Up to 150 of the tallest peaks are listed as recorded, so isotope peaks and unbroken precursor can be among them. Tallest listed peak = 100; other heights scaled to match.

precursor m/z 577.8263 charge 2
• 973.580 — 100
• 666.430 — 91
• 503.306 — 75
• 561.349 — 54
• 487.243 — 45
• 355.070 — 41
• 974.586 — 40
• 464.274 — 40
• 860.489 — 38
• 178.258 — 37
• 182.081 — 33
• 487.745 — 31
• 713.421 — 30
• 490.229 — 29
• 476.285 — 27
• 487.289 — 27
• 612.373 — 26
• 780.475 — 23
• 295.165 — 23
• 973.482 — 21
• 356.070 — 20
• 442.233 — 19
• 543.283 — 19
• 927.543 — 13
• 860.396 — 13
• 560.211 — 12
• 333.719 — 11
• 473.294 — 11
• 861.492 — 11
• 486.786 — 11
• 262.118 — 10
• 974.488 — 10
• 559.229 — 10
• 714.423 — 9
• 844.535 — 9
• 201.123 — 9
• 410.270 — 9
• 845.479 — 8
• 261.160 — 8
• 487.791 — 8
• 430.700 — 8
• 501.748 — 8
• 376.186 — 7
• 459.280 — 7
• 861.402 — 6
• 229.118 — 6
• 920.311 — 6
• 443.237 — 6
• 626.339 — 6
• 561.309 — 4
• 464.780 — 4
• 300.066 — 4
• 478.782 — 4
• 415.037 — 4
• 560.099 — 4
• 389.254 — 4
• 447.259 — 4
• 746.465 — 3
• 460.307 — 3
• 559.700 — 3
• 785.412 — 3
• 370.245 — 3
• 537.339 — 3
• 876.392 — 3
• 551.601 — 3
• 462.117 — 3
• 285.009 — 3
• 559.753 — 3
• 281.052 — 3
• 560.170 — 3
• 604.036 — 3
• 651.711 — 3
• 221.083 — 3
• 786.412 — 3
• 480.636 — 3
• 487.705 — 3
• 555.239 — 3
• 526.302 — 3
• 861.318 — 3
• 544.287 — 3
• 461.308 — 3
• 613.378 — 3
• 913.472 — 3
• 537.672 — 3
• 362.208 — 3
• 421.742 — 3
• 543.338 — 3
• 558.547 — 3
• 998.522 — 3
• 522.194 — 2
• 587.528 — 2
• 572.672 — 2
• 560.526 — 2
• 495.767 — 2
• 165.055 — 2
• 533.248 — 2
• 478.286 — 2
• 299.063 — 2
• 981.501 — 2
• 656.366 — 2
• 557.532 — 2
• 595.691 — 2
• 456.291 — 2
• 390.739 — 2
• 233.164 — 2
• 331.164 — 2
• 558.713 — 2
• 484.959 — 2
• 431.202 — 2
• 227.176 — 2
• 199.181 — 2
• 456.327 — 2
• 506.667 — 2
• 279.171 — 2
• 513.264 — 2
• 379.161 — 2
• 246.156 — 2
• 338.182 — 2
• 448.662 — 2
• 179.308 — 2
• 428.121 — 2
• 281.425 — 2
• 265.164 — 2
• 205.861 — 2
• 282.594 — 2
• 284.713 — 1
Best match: KLQELTFLY
Conf.: firm
Calculated mass: 1153.6383 Da; Error: -0.2 ppm; Bonds covered: 7 of 8; Order taken from the database: K1-L2
Assignments: y1 (182.081), y2 (295.165), int(LTF) (362.208), b3 (370.245), b7-H2O²⁺ (421.742), y3 (442.233), y3 isotope (443.237), b8-H2O²⁺ (478.286), b8-NH3²⁺ (478.782), b8²⁺ (487.289), b8²⁺ isotope (487.791), y4 (543.283), y4 isotope (544.287), b5 (612.373), b5 isotope (613.378), y5 (656.366), b6 (713.421), b6 isotope (714.423), y6 (785.412), y6 isotope (786.412), b7 (860.489), b7 isotope (861.492), y7 (913.472), b8 (973.580), b8 isotope (974.586)

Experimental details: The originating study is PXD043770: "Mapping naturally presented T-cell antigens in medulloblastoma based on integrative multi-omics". Species of origin: Homo sapiens. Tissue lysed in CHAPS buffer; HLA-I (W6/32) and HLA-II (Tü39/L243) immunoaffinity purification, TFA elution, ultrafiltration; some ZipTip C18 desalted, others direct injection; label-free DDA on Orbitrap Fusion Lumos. Sample conditions: material: brain tumor tissue; clinical group: medulloblastoma; extract: HLA class I immunoprecipitation (W6/32). Peptides analyzed as is, no protease digest. Data were collected with CID fragmentation on Orbitrap Fusion Lumos.